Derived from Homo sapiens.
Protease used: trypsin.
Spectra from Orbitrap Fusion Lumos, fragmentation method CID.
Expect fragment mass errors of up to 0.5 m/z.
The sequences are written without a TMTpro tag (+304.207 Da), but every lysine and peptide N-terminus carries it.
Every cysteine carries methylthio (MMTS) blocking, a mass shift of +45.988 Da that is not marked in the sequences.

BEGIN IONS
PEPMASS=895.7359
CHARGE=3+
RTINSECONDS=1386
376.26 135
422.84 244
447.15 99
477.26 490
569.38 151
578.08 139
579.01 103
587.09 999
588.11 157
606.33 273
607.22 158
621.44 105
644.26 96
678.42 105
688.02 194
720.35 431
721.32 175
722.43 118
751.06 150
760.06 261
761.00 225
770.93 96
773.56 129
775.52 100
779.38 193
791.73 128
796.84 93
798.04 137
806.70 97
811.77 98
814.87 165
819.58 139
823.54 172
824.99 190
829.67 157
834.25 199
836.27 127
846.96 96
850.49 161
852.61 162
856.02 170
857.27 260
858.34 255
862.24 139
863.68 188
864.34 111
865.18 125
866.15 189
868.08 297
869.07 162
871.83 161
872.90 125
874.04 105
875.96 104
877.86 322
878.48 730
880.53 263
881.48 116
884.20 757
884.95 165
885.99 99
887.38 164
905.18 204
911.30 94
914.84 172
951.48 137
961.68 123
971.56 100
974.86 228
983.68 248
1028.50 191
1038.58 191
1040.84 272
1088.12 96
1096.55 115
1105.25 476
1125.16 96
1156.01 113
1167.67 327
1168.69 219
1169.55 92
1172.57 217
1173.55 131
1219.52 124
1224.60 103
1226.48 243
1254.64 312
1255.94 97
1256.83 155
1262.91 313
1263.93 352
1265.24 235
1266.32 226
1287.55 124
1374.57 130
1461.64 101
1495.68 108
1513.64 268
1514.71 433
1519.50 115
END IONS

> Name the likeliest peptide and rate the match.
AASSGTTASEGSSDGSGNHNEGSTGR
Confidence: firm, 99%

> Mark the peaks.
477.26 (y5) | 606.33 (y6) | 720.35 (y7) | 971.56 (y9) | 1028.50 (y10) | 1172.57 (y12) | 587.09 (y12²⁺) | 1287.55 (y13) | 644.26 (y13²⁺) | 1374.57 (y14) | 688.02 (y14²⁺) | 1461.64 (y15) | 760.06 (y16²⁺) | 868.08 (y18²⁺) | 376.26 (b1) | 621.44 (b4) | 678.42 (b5) | 779.38 (b6) | 880.53 (b7) | 951.48 (b8) | 1038.58 (b9) | 1167.67 (b10) | 1224.60 (b11) | 1513.64 (b14) | 829.67 (b16²⁺) | 914.84 (b18²⁺) | 983.68 (b19²⁺) | 1105.25 (b21²⁺) | 1495.68 (b14-H2O) | 721.32 (y7 isotope) | 881.48 (b7 isotope) | 1168.69 (b10 isotope) | 1173.55 (y12 isotope)

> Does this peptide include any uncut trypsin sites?
Zero missed sites.